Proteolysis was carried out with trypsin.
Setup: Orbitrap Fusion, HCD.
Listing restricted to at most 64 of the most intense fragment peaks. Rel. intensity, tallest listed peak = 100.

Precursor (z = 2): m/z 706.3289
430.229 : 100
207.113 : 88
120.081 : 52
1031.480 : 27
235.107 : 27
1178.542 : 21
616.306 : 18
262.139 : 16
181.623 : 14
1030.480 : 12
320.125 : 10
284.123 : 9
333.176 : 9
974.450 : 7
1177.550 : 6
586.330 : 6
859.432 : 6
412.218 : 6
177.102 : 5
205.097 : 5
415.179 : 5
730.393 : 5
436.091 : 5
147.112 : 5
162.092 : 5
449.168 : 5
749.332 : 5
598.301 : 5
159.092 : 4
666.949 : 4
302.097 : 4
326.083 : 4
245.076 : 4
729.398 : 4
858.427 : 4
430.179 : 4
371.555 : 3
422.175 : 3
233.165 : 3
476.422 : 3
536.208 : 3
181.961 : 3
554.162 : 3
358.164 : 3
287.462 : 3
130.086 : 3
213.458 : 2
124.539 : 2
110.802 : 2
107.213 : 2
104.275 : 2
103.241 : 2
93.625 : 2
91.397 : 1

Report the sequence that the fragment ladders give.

The neutral mass is 1410.643 Da for the 2+ precursor at m/z 706.3289.

Reading the y ions from the C-terminus, with water plus a proton (19.018) as the start:
y1 147.112: +128.094 = K
y2 262.139: +115.027 = D
y3 333.176: +71.037 = A
y4 430.229: +97.053 = P
y5 616.306: +186.077 = W
y6 729.398: +113.092 = L/I
y7 858.427: +129.029 = E
y9 1030.480: +172.053 = a gap that fits D + G (order open)
y10 1177.550: +147.070 = F
Intact peptide (MH+) less the final y ion: 234.10 = a gap that fits A + Y, or F + S, or H + P (order open)

What the steps support is [234.10 Da]F[172.053 Da]ELWPADK; they leave the rest open. I and L are not distinguished.

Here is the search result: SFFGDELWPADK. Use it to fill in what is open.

234.10 Da is SF, whose residues add up to 234.100.
172.053 Da is GD, whose residues add up to 172.048.
The whole peptide comes to 1410.646 Da, against 1410.643 measured.

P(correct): 99%
Assignments:
120.081 → immonium F
130.086 → y1-NH3
147.112 → y1
159.092 → immonium W
177.102 → int. FG-CO
205.097 → int. FG
207.113 → a2
235.107 → b2
245.076 → int. DE
262.139 → y2
284.123 → int. PAD
302.097 → int. GDE
320.125 → int. FGD
333.176 → y3
412.218 → y4-H2O
415.179 → int. GDEL
430.229 → y4
449.168 → int. FGDE
536.208 → b5-H2O
598.301 → y5-H2O
616.306 → y5
729.398 → y6
858.427 → y7
1030.480 → y9
1177.550 → y10